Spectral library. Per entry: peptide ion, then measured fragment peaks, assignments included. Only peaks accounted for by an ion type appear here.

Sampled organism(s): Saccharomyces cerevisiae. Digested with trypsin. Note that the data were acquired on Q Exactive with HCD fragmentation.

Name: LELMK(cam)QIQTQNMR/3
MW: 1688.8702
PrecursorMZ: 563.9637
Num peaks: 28
158.092 45 y1-NH3
175.119 235 y1
215.139 999 a2
243.133 704 b2
306.159 107 y2
317.163 110 internal-MK(cam)
403.175 42 y3-NH3
420.202 262 y3
445.222 100 internal-MK(cam)Q
531.234 42 y4-NH3
548.260 155 y4
558.306 125 internal-LMK(cam)Q
602.318 222 y9^2+
649.307 731 y5
667.833 41 y10^2+
668.334 49 y10^2+ M+1
715.865 95 y11-NH3^2+
724.379 238 y11^2+
759.355 85 y6-H2O
760.344 117 y6-NH3
777.367 484 y6
779.894 43 y12-H2O^2+
780.385 44 y12-NH3^2+
800.434 197 b6
890.451 366 y7
1001.487 100 y8-NH3
1018.507 419 y8
1203.625 86 y9
Probability correct: 0.90

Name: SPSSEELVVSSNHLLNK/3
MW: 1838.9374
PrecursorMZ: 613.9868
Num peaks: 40
129.102 338 y1-H2O
130.086 120 y1-NH3
147.112 225 y1
157.060 89 internal-SS-H2O
157.096 927 a2
175.070 110 internal-SS
185.091 681 b2
185.164 279 internal-LV-CO
213.159 121 internal-LV
217.081 140 internal-SE
243.132 130 internal-EL
254.112 177 b3-H2O
259.091 144 internal-EE
261.154 321 y2
272.123 149 b3
346.122 234 internal-SEE
354.164 120 internal-EEL-H2O
372.175 95 internal-EEL
374.237 194 y3
426.171 120 internal-SSNH
433.155 158 internal-SSEE
456.747 190 y8^2+
459.207 147 internal-SEEL
487.321 182 y4
506.281 156 y9^2+
530.207 155 internal-PSSEE
584.973 149 y16^3+
585.308 213 y16^3+ M+1
617.238 196 b6
624.380 115 y5
643.289 192 internal-PSSEEL
712.311 155 b7-H2O
730.322 265 b7
811.379 90 b8-H2O
825.454 245 y7
829.381 133 b8
895.457 127 y8-NH3
912.485 999 y8
1011.553 829 y9
1110.620 278 y10
Probability correct: 0.99

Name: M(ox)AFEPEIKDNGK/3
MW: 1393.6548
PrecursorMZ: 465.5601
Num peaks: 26
120.081 957 F immonium
129.102 999 y1-H2O
130.086 200 y1-NH3
147.112 387 y1
191.084 444 a2
204.134 215 y2
219.079 200 b2
301.150 136 y3-NH3
302.149 193 b3-CH4SO
318.177 496 y3
337.694 315 y6^2+
366.147 70 b3
415.191 73 y4-H2O
416.176 77 y4-NH3
431.191 357 b4-CH4SO
433.203 537 y4
444.226 279 precursor-CH4SO^3+
450.742 902 y8^2+
506.258 175 y9-H2O^2+
506.760 210 y9-H2O^2+ M+1
544.271 167 y5-NH3
561.298 601 y5
657.285 148 b6-CH4SO
674.383 486 y6
803.428 159 y7
900.476 489 y8
Probability correct: 0.99

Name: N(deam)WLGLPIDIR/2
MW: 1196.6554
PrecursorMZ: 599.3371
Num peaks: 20
159.091 122 W immonium
175.118 143 y1
271.175 48 y2-NH3
274.117 613 a2
284.101 236 b2-H2O
285.085 20 b2-NH3
288.201 999 y2
302.112 602 b2
307.186 52 y5^2+
326.169 84 internal-PID
397.184 20 b3-H2O
403.228 23 y3
415.194 20 b3
444.222 57 a4
472.217 93 b4
596.339 26 y5-NH3
613.364 736 y5
726.446 118 y6
783.468 766 y7
896.552 422 y8
Probability correct: 0.98